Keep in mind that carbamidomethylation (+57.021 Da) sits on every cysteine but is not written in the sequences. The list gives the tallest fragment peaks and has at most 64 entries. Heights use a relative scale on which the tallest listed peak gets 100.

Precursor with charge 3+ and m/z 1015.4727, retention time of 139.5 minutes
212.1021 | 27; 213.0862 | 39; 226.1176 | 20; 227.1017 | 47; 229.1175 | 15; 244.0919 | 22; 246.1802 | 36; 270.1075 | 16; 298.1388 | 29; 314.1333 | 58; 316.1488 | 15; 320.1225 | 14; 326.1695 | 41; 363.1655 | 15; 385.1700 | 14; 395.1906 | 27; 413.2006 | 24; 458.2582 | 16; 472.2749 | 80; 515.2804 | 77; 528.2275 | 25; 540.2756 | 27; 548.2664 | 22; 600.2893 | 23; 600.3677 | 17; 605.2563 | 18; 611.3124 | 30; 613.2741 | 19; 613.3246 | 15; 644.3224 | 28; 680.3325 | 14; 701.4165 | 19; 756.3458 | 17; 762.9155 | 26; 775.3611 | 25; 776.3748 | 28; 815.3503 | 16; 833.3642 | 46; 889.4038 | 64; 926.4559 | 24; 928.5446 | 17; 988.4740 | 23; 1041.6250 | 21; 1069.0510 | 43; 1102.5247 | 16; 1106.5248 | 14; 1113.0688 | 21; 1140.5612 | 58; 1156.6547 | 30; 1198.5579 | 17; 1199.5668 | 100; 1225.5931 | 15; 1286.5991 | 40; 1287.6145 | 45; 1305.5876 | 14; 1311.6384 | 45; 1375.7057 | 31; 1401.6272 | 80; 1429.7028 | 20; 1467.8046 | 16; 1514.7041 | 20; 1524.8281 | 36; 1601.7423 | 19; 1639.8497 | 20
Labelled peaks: y2 +VK 246.18, y4 +PD 458.26, y5 +G 515.28, y6 +E 644.32, y7 +M 775.36, y8 +N 889.40, y9 +V 988.47, y10 +N 1102.52, y11 +P 1199.57, y11^2 600.29, y12 +S 1286.60, y13 +D 1401.63, y14 +I 1514.70, y15 +S 1601.74, y22^2 1106.52, b3 +GEG 244.09, b6 +FDV 605.26, b8 +DL 833.36, b8-H2O 815.35, internal GPD 270.11, internal SID-H2O 298.14, internal SID 316.15, internal GFD 320.12, internal DLP 326.17, internal DLPS 413.20, internal PSAGLN 540.28
Top candidate: GEGFDVDLPSAGLNASIDSPNVNMEGPDVK
ID confidence: high
Precursor error: -3.9 ppm
Explained intensity: 45%
Bonds covered: 16 of 29
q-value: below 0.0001
Protein: AHNAK nucleoprotein (AHNAK, A0A671VWS5)
Species: Sparus aurata
Precursor neutral mass: 3043.396 Da
Order not fixed by the main ion series: G1-G3, F4-V6, D7-L8, P9-A15, P27-D28, V29-K30

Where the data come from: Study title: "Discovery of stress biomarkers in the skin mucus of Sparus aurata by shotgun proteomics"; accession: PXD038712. Species of origin: Sparus aurata. The sample: material: skin mucus; treatment: hypoxia. Protease: trypsin. What were the spectra measured on? Q Exactive.